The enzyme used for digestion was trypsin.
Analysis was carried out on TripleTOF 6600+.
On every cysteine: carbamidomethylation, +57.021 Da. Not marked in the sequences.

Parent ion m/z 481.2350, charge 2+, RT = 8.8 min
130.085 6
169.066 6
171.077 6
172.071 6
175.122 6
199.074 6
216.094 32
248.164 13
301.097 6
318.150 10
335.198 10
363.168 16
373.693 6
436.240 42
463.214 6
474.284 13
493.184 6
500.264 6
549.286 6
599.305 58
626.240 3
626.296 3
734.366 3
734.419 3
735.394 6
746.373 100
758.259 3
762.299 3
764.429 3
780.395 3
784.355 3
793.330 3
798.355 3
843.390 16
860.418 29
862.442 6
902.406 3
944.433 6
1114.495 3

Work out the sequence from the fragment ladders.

The precursor, m/z 481.2350 with charge state 2+, has neutral mass 960.455 Da.

The y series is read from the C-terminus and starts from water plus a proton (19.018):
y2 248.164: +229.146 = maybe K + T; order not shown
y3 335.198: +87.034 = S
y4 436.240: +101.042 = T
y5 599.305: +163.065 = Y
y6 746.373: +147.068 = F
y7 860.418: +114.045 = N
How far from the last y ion to MH+? 101.04 = T

b ions: N-terminus first, starting mass one proton (1.007):
b2 216.094: +215.087 = maybe N + T, or Q + S; order not shown
b3 363.168: +147.074 = F

Result: TNFYTS{229.146}, incomplete where a mass is shown.

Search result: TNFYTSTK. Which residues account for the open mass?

Gap 229.146 -> TK (229.143)
The whole peptide comes to 960.455 Da, against 960.455 measured.

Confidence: 0.99
Peak assignments:
* 130.085 = y1-NH3
* 199.074 = b2-NH3
* 216.094 = b2
* 248.164 = y2
* 335.198 = y3
* 363.168 = b3
* 373.693 = y6++
* 436.240 = y4
* 599.305 = y5
* 746.373 = y6
* 843.390 = y7-NH3
* 860.418 = y7